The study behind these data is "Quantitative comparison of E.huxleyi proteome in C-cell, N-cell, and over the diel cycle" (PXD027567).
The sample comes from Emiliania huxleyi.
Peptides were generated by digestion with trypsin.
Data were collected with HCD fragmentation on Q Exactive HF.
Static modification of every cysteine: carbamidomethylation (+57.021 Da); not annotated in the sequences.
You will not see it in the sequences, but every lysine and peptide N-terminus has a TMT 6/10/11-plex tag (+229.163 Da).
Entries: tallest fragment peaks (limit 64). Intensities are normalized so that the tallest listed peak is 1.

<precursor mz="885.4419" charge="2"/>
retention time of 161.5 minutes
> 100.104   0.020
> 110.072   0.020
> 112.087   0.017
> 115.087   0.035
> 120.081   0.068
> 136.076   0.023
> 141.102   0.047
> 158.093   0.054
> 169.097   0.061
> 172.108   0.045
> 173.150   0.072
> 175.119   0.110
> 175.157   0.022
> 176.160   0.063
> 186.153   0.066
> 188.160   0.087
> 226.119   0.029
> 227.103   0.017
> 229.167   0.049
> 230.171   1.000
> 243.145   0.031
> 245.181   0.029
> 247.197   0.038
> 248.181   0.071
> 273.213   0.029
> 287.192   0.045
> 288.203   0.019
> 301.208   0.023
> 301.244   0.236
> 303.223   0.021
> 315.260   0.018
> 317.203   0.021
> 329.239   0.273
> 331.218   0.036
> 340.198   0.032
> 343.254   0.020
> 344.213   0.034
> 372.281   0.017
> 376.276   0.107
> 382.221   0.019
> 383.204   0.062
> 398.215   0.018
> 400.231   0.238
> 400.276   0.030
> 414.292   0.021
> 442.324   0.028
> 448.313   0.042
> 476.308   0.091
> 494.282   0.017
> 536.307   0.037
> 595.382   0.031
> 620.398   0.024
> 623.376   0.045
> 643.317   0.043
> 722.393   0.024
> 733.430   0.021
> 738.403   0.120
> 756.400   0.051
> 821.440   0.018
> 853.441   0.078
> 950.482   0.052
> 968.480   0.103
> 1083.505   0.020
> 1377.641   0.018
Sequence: VFFDM(ox)EIGGEPAGR, secure
Calculated monoisotopic mass: 1768.8657 Da | Precursor mass error: +2.0 ppm | Intensity explained: 66% | Backbone bonds with an ion: 8 of 13 | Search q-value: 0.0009 | Measured neutral mass: 1768.869 Da
Assigned peaks: 112.087 Imm-R-NH3, 120.081 Imm-F, 158.093 y1-NH3+, 175.119 y1+, 226.119 internal PAG, 230.171 cleaved tag, 301.244 a1+, 329.239 b1+, 382.221 y4-H2O+, 383.204 y4-NH3+, 400.231 y4+, 448.313 a2+, 476.308 b2+, 595.382 a3+, 623.376 b3+, 643.317 y7+, 738.403 b4+, 756.400 y8+, 821.440 b5-CH4SO+, 853.441 parent-CH4SO++, 950.482 b6-CH4SO+, 968.480 y10-CH4SO+, 1083.505 y11-CH4SO+, 1377.641 y13-CH4SO+